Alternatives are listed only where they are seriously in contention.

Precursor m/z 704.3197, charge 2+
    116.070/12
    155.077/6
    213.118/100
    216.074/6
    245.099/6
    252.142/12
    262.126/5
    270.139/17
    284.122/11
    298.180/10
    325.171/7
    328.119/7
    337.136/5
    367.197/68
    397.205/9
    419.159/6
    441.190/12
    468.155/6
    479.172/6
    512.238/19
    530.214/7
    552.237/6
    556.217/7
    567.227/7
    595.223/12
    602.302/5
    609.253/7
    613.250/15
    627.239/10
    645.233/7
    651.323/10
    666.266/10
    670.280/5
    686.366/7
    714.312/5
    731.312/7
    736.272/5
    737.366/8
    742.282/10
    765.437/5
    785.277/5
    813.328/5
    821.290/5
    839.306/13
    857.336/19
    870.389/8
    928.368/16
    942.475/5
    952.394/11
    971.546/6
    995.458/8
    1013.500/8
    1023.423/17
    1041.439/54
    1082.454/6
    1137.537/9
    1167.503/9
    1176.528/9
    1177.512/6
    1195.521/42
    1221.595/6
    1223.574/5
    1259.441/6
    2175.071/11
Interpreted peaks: 116.070 [y1+ +P], 367.197 [y4+ +PGP], 284.122 [b3+ +APD], 397.205 [b4+ +I], 512.238 [b5+ +D], 813.328 [b8+ +GDE], 928.368 [b9+ +D], 1041.439 [b10+ +L], 1195.521 [b12+ +PG], 666.266 [b7-H2O+], 1023.423 [b10-H2O+], 1177.512 [b12-H2O+], 613.250 [PDIDGD internal]
First choice: APDIDGDEDLPGPP
Match confidence: very high, 99%
Competing matches: none found
Mods: none
Molecular formula: C60H90N14O25
Theoretical neutral mass: 1406.6202 Da
Mass error: +3.3 ppm
Taxon: Homo sapiens

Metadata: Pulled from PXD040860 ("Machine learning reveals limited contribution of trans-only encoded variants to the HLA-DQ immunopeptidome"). The sample was prepared from Homo sapiens. Sample conditions: run type: fraction series; strain: IHW09023; material: HLA-homozygous B lymphoblastoid cells; medium: RPMI with 15% fetal bovine serum and sodium pyruvate; extract: HLA-DQ-bound peptides (SPVL3 antibody affinity eluate); fraction: RP-HPLC fraction 20. Protease treatment was omitted before the peptides were measured. Instrument: TripleTOF 5600.